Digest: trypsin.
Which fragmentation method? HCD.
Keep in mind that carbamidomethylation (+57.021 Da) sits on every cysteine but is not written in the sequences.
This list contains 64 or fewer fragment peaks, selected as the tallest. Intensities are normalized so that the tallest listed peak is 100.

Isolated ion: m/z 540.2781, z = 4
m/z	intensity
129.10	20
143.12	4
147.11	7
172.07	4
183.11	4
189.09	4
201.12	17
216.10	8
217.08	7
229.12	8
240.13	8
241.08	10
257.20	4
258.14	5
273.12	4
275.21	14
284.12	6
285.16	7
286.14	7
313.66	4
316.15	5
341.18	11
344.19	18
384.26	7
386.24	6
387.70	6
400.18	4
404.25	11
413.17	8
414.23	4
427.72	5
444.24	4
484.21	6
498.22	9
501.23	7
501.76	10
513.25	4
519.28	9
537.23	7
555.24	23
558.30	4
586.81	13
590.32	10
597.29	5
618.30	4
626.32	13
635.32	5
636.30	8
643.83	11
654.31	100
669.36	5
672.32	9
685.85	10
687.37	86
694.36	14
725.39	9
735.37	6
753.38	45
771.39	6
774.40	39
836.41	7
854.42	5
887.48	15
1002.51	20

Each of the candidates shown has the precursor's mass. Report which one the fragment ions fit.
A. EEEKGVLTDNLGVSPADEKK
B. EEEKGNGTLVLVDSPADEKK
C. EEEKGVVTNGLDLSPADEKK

Answer: C
Series b and y, matched ions: 10 for A, 9 for B and 20 for C.

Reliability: 0.99
Fragment ions:
- 147.11: y1
- 275.21: y2
- 404.25: y3
- 519.28: y4
- 590.32: y5
- 687.37: y6
- 344.19: y6++
- 774.40: y7
- 387.70: y7++
- 887.48: y8
- 444.24: y8++
- 1002.51: y9
- 501.76: y9++
- 558.30: y10++
- 586.81: y11++
- 643.83: y12++
- 694.36: y13++
- 672.32: b6
- 771.39: b7
- 636.30: b12++
- 129.10: y1-H2O
- 257.20: y2-H2O
- 386.24: y3-H2O
- 669.36: y6-H2O
- 635.32: y12-NH3++
- 685.85: y13-NH3++
- 735.37: y14-NH3++
- 241.08: b2-H2O
- 498.22: b4-H2O
- 555.24: b5-H2O
- 654.31: b6-H2O
- 753.38: b7-H2O
- 854.42: b8-H2O
- 427.72: b8-H2O++
- 513.25: b10-H2O++
- 172.07: internal NG
- 183.11: internal VT-H2O
- 201.12: internal VT
- 216.10: internal TN
- 229.12: internal LD
- 240.13: internal EK-H2O
- 258.14: internal EK
- 273.12: internal TNG
- 284.12: internal PAD
- 285.16: internal NGL
- 286.14: internal GLD
- 316.15: internal DLS
- 384.26: internal KGVV
- 400.18: internal NGLD
- 413.17: internal PADE
- 414.23: internal EKGV